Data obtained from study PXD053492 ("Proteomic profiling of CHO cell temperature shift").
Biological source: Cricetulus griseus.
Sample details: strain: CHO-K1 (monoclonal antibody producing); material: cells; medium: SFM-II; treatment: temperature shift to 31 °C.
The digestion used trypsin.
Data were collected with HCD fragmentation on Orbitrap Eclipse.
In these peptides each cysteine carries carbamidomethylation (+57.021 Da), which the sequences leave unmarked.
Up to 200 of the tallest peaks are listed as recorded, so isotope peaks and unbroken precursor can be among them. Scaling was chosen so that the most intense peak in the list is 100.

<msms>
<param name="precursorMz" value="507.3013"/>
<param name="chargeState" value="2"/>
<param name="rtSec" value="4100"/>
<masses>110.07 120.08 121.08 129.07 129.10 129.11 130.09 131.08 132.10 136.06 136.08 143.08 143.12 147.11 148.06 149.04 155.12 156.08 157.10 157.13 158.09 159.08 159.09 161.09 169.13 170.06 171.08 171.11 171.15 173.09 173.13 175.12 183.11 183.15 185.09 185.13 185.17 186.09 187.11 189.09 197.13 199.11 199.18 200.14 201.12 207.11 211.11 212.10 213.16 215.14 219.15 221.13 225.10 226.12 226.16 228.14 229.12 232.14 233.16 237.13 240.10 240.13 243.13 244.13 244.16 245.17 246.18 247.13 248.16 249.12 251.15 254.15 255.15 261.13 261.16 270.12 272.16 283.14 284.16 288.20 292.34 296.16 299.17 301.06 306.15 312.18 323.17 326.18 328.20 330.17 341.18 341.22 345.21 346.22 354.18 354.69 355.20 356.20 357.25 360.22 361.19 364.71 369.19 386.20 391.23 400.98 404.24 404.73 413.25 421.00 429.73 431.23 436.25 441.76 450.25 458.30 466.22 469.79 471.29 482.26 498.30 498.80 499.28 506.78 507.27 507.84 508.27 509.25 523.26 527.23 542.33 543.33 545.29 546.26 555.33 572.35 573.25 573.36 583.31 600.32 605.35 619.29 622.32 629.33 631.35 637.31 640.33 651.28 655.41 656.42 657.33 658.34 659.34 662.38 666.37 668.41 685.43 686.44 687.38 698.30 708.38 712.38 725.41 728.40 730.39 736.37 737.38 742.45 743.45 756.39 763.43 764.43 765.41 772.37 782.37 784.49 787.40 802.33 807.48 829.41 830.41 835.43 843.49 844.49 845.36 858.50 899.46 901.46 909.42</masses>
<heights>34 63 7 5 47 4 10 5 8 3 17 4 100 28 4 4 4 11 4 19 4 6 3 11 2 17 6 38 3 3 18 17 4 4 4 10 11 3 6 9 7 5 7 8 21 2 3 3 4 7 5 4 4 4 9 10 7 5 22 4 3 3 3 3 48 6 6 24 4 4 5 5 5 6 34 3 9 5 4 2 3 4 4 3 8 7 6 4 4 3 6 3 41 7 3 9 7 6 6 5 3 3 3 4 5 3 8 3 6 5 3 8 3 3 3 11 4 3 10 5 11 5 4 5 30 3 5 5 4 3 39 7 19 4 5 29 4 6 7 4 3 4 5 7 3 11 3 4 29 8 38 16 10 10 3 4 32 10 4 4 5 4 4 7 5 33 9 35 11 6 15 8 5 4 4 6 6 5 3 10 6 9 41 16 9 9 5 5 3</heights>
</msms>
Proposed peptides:
- GLTSIANLPK: 0.99
Intensity explained: 31%; Cleavages seen: 8 of 9; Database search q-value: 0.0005; Cleavage: one end was not made by the enzyme; Order taken from the database: G1-L2
Ions assigned:
* 129.10 = y1-H2O
* 130.09 = y1-NH3
* 143.12 = a2
* 147.11 = y1
* 171.11 = b2
* 226.16 = y2-H2O
* 244.16 = y2
* 245.17 = y2 M+1
* 254.15 = b3-H2O
* 272.16 = b3
* 299.17 = internal-IAN
* 328.20 = y6^2
* 341.18 = b4-H2O
* 357.25 = y3
* 386.20 = internal-SIAN
* 413.25 = y8-H2O^2
* 469.79 = y9-H2O^2
* 471.29 = y4
* 498.30 = prec-H2O^2
* 498.80 = prec-H2O^2 M+1
* 542.33 = y5
* 543.33 = y5 M+1
* 640.33 = b7-NH3
* 655.41 = y6
* 656.42 = y6 M+1
* 725.41 = y7-NH3
* 742.45 = y7
* 743.45 = y7 M+1
* 843.49 = y8
* 844.49 = y8 M+1